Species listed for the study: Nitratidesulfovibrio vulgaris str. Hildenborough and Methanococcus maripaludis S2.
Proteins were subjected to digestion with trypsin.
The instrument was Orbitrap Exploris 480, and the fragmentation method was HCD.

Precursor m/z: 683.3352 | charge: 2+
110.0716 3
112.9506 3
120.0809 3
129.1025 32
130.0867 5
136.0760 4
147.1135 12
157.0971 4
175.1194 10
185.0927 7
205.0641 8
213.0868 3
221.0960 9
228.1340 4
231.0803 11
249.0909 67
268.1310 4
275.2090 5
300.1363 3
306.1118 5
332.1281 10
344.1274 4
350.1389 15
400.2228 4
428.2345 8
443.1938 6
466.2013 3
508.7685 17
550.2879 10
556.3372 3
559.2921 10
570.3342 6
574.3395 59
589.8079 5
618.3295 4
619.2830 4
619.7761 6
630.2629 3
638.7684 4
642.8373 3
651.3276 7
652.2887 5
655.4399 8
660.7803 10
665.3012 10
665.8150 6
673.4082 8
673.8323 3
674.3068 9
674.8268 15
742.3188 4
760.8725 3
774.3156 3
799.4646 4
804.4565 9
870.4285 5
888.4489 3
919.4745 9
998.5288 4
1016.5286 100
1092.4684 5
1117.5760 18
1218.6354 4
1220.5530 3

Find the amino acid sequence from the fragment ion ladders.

The precursor ion at m/z 683.3352 carries charge 2+, so its neutral mass is 1364.656 Da.

Reading the y ions from the C-terminus, with water plus a proton (19.018) as the start:
y1 147.1135: +128.0957 = K
y2 275.2090: +128.0955 = K
y 574.3395: +299.1305 = a gap of unknown composition
y 673.4082: +99.0687 = V
y 804.4565: +131.0483 = M
y 919.4745: +115.0180 = D
y 1016.5286: +97.0541 = P
y 1117.5760: +101.0474 = T
y 1218.6354: +101.0594 = T
Gap from the last y ion to MH+: 147.03 = M(+15.99)

b ions read from the N-terminal end; the starting point is a proton (1.007):
b2 249.0909: +248.0836 = a gap that fits M(+15.99) + T (order open)
b3 350.1389: +101.0480 = T

Putting the steps together: M[+15.9949]TTPDMV(299.1305 Da)KK. This is not a full sequence.

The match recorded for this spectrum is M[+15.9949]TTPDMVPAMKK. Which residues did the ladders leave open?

299.1305 Da is PAM, whose residues add up to 299.130.
Calculated mass 1364.650 Da; observed 1364.656 Da.

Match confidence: near certain, 99%
Peak annotations: y1 +K 147.1135, y2 +K 275.2090, y5 +PAM 574.3395, y6 +V 673.4082, y7 +M 804.4565, y8 +D 919.4745, y9 +P 1016.5286, y9^2 508.7685, y10 +T 1117.5760, y10^2 559.2921, y11 +T 1218.6354, b2 +M[+15.9949]T 249.0909, b3 +T 350.1389, y1-H2O 129.1025, y1-NH3 130.0867, y10-H2O^2 550.2879, b2-CH4SO 185.0927, b2-H2O 231.0803, b3-H2O 332.1281, b7-H2O 774.3156, a2 221.0960, p-NH3^2 674.8268, int. PD 213.0868, int. PAM 300.1363, int. PDM 344.1274, int. PAMK 428.2345, int. PDMV 443.1938